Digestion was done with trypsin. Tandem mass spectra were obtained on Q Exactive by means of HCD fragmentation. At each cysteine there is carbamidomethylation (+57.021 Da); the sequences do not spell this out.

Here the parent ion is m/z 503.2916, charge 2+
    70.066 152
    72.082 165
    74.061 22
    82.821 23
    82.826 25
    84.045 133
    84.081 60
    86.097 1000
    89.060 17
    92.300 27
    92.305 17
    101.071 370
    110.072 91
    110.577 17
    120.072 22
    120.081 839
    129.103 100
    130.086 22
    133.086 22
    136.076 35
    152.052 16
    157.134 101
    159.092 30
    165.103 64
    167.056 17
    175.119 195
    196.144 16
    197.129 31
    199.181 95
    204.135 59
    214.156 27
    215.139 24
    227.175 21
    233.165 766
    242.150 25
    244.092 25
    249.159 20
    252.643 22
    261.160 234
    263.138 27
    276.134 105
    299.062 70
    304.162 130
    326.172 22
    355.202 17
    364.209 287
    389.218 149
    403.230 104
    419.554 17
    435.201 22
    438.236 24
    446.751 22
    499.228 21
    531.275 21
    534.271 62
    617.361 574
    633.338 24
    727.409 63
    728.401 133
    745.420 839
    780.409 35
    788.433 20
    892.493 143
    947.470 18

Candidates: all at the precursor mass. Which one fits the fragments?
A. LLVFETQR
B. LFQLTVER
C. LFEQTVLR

Answer: B, LFQLTVER. Ion types: b and y; matched: 4 for A, 10 for B and 5 for C.

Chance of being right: 0.99
Ion assignments: y1 = 175.119; y2 = 304.162; y3 = 403.230; y4(2+) = 252.643; y5 = 617.361; y6 = 745.420; y7 = 892.493; y7(2+) = 446.751; b2 = 261.160; b3 = 389.218; y6-18 = 727.409; y6-17 = 728.401; y6-18(2+) = 364.209; y7-17(2+) = 438.236; a2 = 233.165; int(LT-18) = 197.129; int(QL-28) = 214.156; int(LT) = 215.139; int(QL) = 242.150; int(FQ) = 276.134; imm(V) = 72.082; imm(T) = 74.061; imm(E-18) = 84.045; imm(L/I) = 86.097; imm(Q) = 101.071; imm(F) = 120.081